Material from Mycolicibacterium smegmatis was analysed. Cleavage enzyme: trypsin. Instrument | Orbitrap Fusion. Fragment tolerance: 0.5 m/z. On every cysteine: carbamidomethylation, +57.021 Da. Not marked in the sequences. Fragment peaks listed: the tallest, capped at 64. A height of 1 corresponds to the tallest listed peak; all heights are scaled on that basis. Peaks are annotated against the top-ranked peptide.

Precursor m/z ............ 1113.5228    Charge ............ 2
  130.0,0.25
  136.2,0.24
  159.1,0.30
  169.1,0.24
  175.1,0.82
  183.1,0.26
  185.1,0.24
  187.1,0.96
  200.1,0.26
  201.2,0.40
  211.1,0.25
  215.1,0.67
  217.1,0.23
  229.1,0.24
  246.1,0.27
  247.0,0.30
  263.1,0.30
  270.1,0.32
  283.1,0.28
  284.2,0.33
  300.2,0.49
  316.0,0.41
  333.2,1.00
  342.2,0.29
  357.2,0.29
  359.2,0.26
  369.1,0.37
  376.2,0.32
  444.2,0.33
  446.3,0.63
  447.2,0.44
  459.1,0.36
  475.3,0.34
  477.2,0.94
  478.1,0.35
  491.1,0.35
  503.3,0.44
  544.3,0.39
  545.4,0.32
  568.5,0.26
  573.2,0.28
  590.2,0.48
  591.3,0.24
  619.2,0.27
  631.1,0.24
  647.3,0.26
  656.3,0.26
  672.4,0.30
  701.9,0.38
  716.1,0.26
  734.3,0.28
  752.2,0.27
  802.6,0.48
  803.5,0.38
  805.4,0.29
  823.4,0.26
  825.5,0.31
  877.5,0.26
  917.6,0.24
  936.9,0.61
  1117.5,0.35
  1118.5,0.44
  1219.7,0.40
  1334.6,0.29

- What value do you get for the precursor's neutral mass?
  2225.031 Da, from (m/z − 1.00728) × 2.

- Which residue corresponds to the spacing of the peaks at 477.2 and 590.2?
  The gap amounts to 113.0; the matching residue is leucine or isoleucine (L/I) at residue mass 113.1.

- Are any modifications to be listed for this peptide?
  Modifications to report: none.

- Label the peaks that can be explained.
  {"175.1": "y1", "246.1": "y2", "333.2": "y3", "446.3": "y4", "802.6": "y7", "917.6": "y8", "1117.5": "y10", "215.1": "b2", "477.2": "b4", "590.2": "b5", "229.1": "y2-NH3", "573.2": "b5-NH3", "187.1": "a2", "159.1": "immonium W", "478.1": "b4 isotope", "591.3": "b5 isotope"}

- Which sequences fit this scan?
  DVFDLMATDTAEDWAVISAR (very strong, 99%)

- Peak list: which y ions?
  y1, y2, y3, y4, y7, y8 and y10.

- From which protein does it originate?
  DUF885 domain-containing protein (MSMEI_2924, I7FKZ5), residues 123 to 142 (other genes whose proteins hold it: 1).

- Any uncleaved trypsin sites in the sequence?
  Missed cleavages: none.

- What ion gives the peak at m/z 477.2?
  The ion b4 accounts for m/z 477.2: the first 4 residues (DVFD), charge 1+.